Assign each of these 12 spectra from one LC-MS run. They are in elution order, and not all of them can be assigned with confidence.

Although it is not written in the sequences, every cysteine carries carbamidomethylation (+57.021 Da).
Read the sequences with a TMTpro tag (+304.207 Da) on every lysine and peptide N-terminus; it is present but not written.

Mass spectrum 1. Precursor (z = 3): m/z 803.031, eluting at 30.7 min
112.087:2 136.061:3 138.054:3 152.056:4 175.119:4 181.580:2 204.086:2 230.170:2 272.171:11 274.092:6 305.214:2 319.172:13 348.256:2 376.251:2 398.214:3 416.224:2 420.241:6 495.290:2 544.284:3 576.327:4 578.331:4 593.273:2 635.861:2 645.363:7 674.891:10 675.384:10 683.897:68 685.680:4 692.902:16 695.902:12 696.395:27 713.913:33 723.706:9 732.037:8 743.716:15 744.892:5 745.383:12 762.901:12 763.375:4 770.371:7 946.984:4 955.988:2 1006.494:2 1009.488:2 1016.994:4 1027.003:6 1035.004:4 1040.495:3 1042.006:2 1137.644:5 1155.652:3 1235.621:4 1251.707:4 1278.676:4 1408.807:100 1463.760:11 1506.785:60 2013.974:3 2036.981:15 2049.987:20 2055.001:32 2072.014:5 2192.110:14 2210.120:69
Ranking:
  AAS[Phospho]SESS[Phospho]GDREKDSGR | 0.20
  AAS[Phospho]SES[Phospho]SGDREKDSGR | 0.20
  AAS[Phospho]S[Phospho]ESSGDREKDSGR | 0.15
  AASS[Phospho]ESS[Phospho]GDREKDSGR | 0.15
Fragment assignments for the first candidate: 175.119 is y1 | 319.172 is y3 | 576.327 is y7++ | 376.251 is b1 | 348.256 is a1 | 770.371 is parent-H3PO4+++ | 112.087 is immonium R-NH3 | 305.214 is cleaved tag

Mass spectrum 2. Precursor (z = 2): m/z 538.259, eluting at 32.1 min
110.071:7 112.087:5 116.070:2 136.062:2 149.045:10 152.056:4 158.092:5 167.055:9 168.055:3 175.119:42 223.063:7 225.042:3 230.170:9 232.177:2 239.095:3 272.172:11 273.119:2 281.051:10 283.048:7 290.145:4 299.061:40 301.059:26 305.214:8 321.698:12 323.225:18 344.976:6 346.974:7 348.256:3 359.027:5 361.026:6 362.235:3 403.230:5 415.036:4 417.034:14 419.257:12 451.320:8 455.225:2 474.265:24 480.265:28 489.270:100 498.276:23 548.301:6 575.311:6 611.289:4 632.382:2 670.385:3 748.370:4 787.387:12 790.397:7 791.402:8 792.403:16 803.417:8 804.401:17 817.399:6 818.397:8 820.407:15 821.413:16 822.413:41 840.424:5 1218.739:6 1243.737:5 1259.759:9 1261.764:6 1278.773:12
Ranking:
  GGSS[Phospho]LDR | 0.60
  GGS[Phospho]SLDR | 0.35
From protein: Dual E2 ubiquitin-conjugating enzyme/E3 ubiquitin-protein ligase BIRC6 (Birc6, O88738)
Fragment assignments for the first candidate: 175.119 is y1 | 290.145 is y2 | 403.230 is y3 | 362.235 is b1 | 419.257 is b2 | 158.092 is y1-NH3 | 273.119 is y2-NH3 | 575.311 is b4-H3PO4 | 803.417 is b6-H3PO4 | 489.270 is parent-H3PO4++ | 112.087 is immonium R-NH3 | 305.214 is cleaved tag

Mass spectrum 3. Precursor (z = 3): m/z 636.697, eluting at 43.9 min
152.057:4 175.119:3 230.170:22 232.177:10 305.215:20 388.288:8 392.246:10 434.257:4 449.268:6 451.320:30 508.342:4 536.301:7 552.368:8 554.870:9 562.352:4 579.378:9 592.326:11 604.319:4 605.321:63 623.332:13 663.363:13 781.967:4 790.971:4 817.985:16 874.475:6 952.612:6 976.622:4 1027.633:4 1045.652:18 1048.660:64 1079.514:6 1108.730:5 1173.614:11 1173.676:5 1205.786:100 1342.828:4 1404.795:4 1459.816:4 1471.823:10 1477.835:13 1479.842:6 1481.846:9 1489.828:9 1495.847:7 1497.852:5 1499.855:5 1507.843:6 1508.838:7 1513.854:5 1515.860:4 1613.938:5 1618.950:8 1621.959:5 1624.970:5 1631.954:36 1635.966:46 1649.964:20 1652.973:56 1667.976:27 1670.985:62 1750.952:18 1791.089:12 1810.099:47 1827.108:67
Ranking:
  SGSS[Phospho]PPKQK | 0.99
Chemical formula: C62[13C]21H142N15[15N]6O26P
From protein: Serine/arginine repetitive matrix protein 2 (Srrm2, Q8BTI8)
Fragment assignments: 451.320 is y1 | 579.378 is y2 | 1108.730 is y4 | 554.870 is y4++ | 1205.786 is y5 | 1459.816 is y7 | 392.246 is b1 | 449.268 is b2 | 536.301 is b3 | 562.352 is y2-NH3 | 605.321 is b4-H3PO4 | 305.215 is cleaved tag

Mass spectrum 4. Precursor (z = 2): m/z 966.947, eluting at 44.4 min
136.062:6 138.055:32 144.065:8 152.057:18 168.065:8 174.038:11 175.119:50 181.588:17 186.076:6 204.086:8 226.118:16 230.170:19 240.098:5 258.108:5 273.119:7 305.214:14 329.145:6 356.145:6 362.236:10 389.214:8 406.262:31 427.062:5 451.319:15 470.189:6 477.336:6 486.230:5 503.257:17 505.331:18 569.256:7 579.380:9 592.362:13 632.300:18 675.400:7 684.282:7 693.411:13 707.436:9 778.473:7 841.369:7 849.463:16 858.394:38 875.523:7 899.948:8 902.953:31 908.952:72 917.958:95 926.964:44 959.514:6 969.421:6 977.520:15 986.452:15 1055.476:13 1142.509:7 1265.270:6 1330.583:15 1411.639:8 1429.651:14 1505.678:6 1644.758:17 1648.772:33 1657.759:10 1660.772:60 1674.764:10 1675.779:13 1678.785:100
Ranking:
  TVSTSS[Phospho]QPEENVDR | 0.95
  TVSTS[Phospho]SQPEENVDR | 0.05
Chemical formula: C69[13C]7H127N20[15N]2O34P
From protein: Tyrosine-protein kinase ABL2 (Abl2, Q4JIM5)
Fragment assignments for the first candidate: 175.119 is y1 | 389.214 is y3 | 503.257 is y4 | 632.300 is y5 | 858.394 is y7 | 986.452 is y8 | 406.262 is b1 | 505.331 is b2 | 592.362 is b3 | 693.411 is b4 | 273.119 is y2-NH3 | 486.230 is y4-NH3 | 841.369 is y7-NH3 | 969.421 is y8-NH3 | 1055.476 is y9-H3PO4 | 1142.509 is y10-H3PO4 | 1330.583 is y12-H3PO4 | 1429.651 is y13-H3PO4 | 675.400 is b4-H2O | 849.463 is b6-H3PO4 | 977.520 is b7-H3PO4 | 477.336 is a2 | 917.958 is parent-H3PO4++ | 226.118 is internal QP | 329.145 is internal NVD | 356.145 is internal PEE | 470.189 is internal PEEN | 569.256 is internal PEENV | 684.282 is internal PEENVD | 305.214 is cleaved tag

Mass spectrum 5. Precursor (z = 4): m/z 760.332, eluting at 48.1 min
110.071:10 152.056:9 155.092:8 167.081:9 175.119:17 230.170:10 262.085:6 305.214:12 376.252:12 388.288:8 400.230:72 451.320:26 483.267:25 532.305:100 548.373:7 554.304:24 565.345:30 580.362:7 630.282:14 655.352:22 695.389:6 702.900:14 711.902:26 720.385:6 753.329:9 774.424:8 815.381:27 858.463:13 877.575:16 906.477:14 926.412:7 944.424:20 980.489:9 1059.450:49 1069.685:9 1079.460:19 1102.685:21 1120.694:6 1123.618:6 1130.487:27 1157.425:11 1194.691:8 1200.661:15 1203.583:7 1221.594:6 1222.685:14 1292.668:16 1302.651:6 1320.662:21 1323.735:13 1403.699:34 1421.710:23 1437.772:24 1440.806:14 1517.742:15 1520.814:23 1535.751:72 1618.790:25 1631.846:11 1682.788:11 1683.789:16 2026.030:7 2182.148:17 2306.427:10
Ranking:
  SGT[Phospho]PPRPGSVTNM[Oxidation]QADECTAT[Phospho]PQR | 0.90
  S[Phospho]GTPPRPGSVTNM[Oxidation]QADECTAT[Phospho]PQR | 0.10
Chemical formula: C110[13C]7H195N35[15N]2O49P2S2
From protein: Serine/arginine repetitive matrix protein 2 (Srrm2, Q8BTI8)
Fragment assignments for the first candidate: 175.119 is y1 | 400.230 is y3 | 753.329 is y6 | 1157.425 is y9 | 630.282 is b3 | 980.489 is b6 | 1221.594 is b9 | 1320.662 is b10 | 1421.710 is b11 | 1535.751 is b12 | 1682.788 is b13 | 483.267 is y4-H3PO4 | 554.304 is y5-H3PO4 | 655.352 is y6-H3PO4 | 815.381 is y7-H3PO4 | 944.424 is y8-H3PO4 | 1059.450 is y9-H3PO4 | 1130.487 is y10-H3PO4 | 532.305 is b3-H3PO4 | 1123.618 is b9-H3PO4 | 1203.583 is b9-H2O | 1222.685 is b10-H3PO4 | 1302.651 is b10-H2O | 1323.735 is b11-H3PO4 | 1403.699 is b11-H2O | 1437.772 is b12-H3PO4 | 1517.742 is b12-H2O | 1618.790 is b13-CH4SO | 1292.668 is a10 | 262.085 is internal NM[Oxidation] | 305.214 is cleaved tag | 1683.789 is b13 13C

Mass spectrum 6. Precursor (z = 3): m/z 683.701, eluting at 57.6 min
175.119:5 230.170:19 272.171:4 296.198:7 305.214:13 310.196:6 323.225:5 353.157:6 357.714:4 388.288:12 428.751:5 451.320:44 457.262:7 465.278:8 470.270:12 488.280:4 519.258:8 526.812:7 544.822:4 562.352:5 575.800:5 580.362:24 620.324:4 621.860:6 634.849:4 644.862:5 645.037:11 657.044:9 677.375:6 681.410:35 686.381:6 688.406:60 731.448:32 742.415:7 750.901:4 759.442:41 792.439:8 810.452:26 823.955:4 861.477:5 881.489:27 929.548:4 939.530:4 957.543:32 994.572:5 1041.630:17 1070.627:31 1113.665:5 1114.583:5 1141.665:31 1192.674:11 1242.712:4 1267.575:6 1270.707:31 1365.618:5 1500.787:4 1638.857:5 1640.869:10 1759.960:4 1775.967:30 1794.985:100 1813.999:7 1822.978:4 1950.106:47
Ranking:
  RSAS[Phospho]APTLAETEK | 0.98
Chemical formula: C72[13C]14H148N19[15N]4O31P
From protein: PTPRF interacting protein, binding protein 1 (liprin beta 1) (Ppfibp1, F6YZ95)
Fragment assignments: 451.320 is y1 | 580.362 is y2 | 681.410 is y3 | 810.452 is y4 | 881.489 is y5 | 994.572 is y6 | 1192.674 is y8 | 310.196 is b3++ | 620.324 is b9++ | 562.352 is y2-H2O | 792.439 is y4-H2O | 688.406 is b4-H3PO4 | 759.442 is b5-H3PO4 | 428.751 is b6-H3PO4++ | 957.543 is b7-H3PO4 | 519.258 is b7-H2O++ | 1070.627 is b8-H3PO4 | 575.800 is b8-H2O++ | 1141.665 is b9-H3PO4 | 1270.707 is b10-H3PO4 | 686.381 is b11-H3PO4++ | 1500.787 is b12-H3PO4 | 750.901 is b12-H3PO4++ | 305.214 is cleaved tag

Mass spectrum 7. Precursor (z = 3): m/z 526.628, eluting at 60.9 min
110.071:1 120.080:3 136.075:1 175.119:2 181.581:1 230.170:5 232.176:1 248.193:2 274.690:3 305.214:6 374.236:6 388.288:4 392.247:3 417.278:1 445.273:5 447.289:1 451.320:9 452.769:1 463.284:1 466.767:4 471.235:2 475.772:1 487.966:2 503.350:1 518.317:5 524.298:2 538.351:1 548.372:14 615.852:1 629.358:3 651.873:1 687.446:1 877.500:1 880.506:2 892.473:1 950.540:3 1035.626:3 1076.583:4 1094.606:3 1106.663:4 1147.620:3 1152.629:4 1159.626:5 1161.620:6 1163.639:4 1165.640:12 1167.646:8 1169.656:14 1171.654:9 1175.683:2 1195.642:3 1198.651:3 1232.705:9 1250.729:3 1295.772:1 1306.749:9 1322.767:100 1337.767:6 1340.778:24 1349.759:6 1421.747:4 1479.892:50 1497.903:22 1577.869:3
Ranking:
  S[Phospho]APSFRPK | 0.85
  SAPS[Phospho]FRPK | 0.05
Chemical formula: C56[13C]14H115N14[15N]4O20P
From protein: Disks large homolog 5 (Dlg5, E9Q9R9)
Fragment assignments for the first candidate: 451.320 is y1 | 548.372 is y2 | 274.690 is y2++ | 1035.626 is y6 | 518.317 is y6++ | 1106.663 is y7 | 687.446 is y3-NH3 | 445.273 is b2-H3PO4 | 629.358 is b4-H3PO4 | 466.767 is b6-H3PO4++ | 1577.869 is parent | 120.080 is immonium F | 305.214 is cleaved tag

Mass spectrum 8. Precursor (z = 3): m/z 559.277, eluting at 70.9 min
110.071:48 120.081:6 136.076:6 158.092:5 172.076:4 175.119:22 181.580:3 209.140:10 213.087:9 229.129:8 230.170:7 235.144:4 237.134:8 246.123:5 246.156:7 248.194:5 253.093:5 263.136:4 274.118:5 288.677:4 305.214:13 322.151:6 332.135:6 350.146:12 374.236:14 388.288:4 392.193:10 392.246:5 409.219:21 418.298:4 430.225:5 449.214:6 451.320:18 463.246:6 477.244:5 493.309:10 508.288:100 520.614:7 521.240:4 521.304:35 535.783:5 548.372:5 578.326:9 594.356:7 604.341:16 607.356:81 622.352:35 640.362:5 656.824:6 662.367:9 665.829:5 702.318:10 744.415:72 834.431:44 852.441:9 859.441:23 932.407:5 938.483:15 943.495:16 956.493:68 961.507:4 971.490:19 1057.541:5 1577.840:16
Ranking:
  S[Phospho]FTPDHVVYAR | 0.70
  SFT[Phospho]PDHVVYAR | 0.30
From protein: Caveolae-associated protein 1 (Cavin1, O54724)
Fragment assignments for the first candidate: 175.119 is y1 | 246.156 is y2 | 409.219 is y3 | 508.288 is y4 | 607.356 is y5 | 744.415 is y6 | 859.441 is y7 | 430.225 is y7++ | 956.493 is y8 | 1057.541 is y9 | 932.407 is b5 | 158.092 is y1-NH3 | 229.129 is y2-NH3 | 392.193 is y3-NH3 | 938.483 is y8-H2O | 521.304 is b2-H3PO4 | 622.352 is b3-H3PO4 | 702.318 is b3-H2O | 834.431 is b5-H3PO4 | 971.490 is b6-H3PO4 | 535.783 is b7-H3PO4++ | 209.140 is internal HV-CO | 213.087 is internal PD | 237.134 is internal HV | 253.093 is internal DH | 350.146 is internal PDH | 449.214 is internal PDHV | 110.071 is immonium H | 120.081 is immonium F | 136.076 is immonium Y | 305.214 is cleaved tag

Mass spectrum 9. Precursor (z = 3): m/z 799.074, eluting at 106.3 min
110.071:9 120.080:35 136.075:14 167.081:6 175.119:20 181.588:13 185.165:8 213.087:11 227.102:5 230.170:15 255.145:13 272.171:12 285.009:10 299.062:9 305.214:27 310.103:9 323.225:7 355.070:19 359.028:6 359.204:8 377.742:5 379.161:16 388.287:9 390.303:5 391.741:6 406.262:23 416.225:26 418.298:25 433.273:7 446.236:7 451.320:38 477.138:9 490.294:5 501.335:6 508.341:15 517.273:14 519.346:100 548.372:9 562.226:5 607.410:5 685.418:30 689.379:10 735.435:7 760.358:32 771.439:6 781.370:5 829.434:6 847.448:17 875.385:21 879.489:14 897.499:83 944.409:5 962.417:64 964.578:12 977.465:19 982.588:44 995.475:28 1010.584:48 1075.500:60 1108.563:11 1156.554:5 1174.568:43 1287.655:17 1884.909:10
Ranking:
  LTPS[Phospho]PDIIVLSDNEASSPR | 0.98
Chemical formula: C94[13C]7H169N24[15N]2O38P
From protein: Transcriptional repressor p66-beta (Gatad2b, Q8VHR5)
Fragment assignments: 175.119 is y1 | 272.171 is y2 | 359.204 is y3 | 446.236 is y4 | 517.273 is y5 | 760.358 is y7 | 875.385 is y8 | 962.417 is y9 | 1075.500 is y10 | 1174.568 is y11 | 1287.655 is y12 | 418.298 is b1 | 519.346 is b2 | 995.475 is b6 | 1108.563 is b7 | 255.145 is y2-NH3 | 944.409 is y9-H2O | 1156.554 is y11-H2O | 501.335 is b2-H2O | 685.418 is b4-H3PO4 | 897.499 is b6-H3PO4 | 977.465 is b6-H2O | 1010.584 is b7-H3PO4 | 390.303 is a1 | 213.087 is internal PD | 477.138 is internal PS[Phospho]PD | 305.214 is cleaved tag

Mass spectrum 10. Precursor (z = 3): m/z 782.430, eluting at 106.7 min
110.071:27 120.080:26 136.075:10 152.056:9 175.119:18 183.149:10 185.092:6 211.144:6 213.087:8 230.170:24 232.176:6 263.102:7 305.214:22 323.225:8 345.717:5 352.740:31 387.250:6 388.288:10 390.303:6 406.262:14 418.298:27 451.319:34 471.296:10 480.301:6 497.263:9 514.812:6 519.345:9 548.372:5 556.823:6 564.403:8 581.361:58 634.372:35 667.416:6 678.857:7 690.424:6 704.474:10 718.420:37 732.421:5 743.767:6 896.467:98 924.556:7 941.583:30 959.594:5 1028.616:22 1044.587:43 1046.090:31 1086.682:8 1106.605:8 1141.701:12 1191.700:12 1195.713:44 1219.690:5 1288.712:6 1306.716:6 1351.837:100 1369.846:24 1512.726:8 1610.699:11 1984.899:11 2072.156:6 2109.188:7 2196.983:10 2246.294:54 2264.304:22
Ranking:
  TLDFDPLLSPAS[Phospho]PKR | 0.90
  TLDFDPLLS[Phospho]PASPKR | 0.05
Chemical formula: C91[13C]14H172N21[15N]4O32P
From protein: Akirin-2 (Akirin2, B1AXD8)
Fragment assignments for the first candidate: 175.119 is y1 | 704.474 is y3 | 352.740 is y3++ | 406.262 is b1 | 519.345 is b2 | 634.372 is b3 | 896.467 is b5 | 1106.605 is b7 | 1219.690 is b8 | 1306.716 is b9 | 387.250 is y4-H3PO4++ | 941.583 is y6-H3PO4 | 471.296 is y6-H3PO4++ | 1028.616 is y7-H3PO4 | 514.812 is y7-H3PO4++ | 1141.701 is y8-H3PO4 | 1351.837 is y10-H3PO4 | 1288.712 is b9-H2O | 1191.700 is a8 | 120.080 is immonium F | 305.214 is cleaved tag

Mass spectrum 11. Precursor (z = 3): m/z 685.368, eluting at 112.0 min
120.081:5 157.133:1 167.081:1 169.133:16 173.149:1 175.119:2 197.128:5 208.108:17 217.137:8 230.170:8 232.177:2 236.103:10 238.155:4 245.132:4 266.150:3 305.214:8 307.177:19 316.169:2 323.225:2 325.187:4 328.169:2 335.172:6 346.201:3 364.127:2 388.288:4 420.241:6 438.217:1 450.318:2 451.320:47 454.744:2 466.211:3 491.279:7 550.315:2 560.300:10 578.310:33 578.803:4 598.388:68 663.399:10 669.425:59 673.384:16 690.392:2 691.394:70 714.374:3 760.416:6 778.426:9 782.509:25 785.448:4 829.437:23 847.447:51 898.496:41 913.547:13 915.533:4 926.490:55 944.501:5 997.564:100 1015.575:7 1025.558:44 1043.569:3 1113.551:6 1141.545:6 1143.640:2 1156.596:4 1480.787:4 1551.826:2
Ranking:
  DASLSS[Phospho]PVMLAFK | 0.99
Chemical formula: C77[13C]14H151N16[15N]4O28PS
From protein: Translin-associated protein X (Tsnax, Q9QZE7)
Fragment assignments: 451.320 is y1 | 598.388 is y2 | 669.425 is y3 | 782.509 is y4 | 913.547 is y5 | 420.241 is b1 | 491.279 is b2 | 578.310 is b3 | 691.394 is b4 | 778.426 is b5 | 1141.545 is b8 | 560.300 is b3-H2O | 673.384 is b4-H2O | 760.416 is b5-H2O | 847.447 is b6-H3PO4 | 944.501 is b7-H3PO4 | 1043.569 is b8-H3PO4 | 550.315 is a3 | 663.399 is a4 | 1113.551 is a8 | 169.133 is internal PV-CO | 197.128 is internal PV | 217.137 is internal ML-CO | 245.132 is internal ML | 316.169 is internal MLA | 328.169 is internal PVM | 364.127 is internal S[Phospho]PV | 120.081 is immonium F | 305.214 is cleaved tag

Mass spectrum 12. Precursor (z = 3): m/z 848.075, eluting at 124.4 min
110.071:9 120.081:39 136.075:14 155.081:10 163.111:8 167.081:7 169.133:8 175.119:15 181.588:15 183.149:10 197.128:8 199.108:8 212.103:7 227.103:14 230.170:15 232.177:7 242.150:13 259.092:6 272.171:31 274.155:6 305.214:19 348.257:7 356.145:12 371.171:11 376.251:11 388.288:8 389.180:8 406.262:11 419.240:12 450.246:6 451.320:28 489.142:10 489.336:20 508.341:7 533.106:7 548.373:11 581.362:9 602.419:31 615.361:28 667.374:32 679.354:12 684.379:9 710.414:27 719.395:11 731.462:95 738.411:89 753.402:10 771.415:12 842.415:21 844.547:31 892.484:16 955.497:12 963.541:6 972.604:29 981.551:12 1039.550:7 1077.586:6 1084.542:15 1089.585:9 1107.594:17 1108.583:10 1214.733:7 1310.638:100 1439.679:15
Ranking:
  TFGGAPGFSLGS[Phospho]PLSS[Phospho]PVFPR | 0.75
  TFGGAPGFS[Phospho]LGSPLSS[Phospho]PVFPR | 0.20
From protein: Desmin (Des, P31001)
Fragment assignments for the first candidate: 175.119 is y1 | 272.171 is y2 | 419.240 is y3 | 615.361 is y5 | 406.262 is b1 | 667.374 is b4 | 738.411 is b5 | 892.484 is b7 | 1039.550 is b8 | 684.379 is y6-H3PO4 | 771.415 is y7-H3PO4 | 981.551 is y9-H3PO4 | 1108.583 is b9-H2O | 710.414 is a5 | 389.180 is internal PGFS | 120.081 is immonium F | 305.214 is cleaved tag

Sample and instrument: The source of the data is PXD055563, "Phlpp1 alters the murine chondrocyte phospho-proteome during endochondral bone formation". Species of origin: Mus musculus. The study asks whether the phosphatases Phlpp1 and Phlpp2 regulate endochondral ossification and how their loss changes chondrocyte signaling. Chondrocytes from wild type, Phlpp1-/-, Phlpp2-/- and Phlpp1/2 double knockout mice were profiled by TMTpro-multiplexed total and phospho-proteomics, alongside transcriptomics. Sample details: material: chondrocytes; extract: phosphopeptide enriched (Fe-NTA); fraction: 05. The digestion used trypsin. The measurements were made on Orbitrap Fusion Lumos.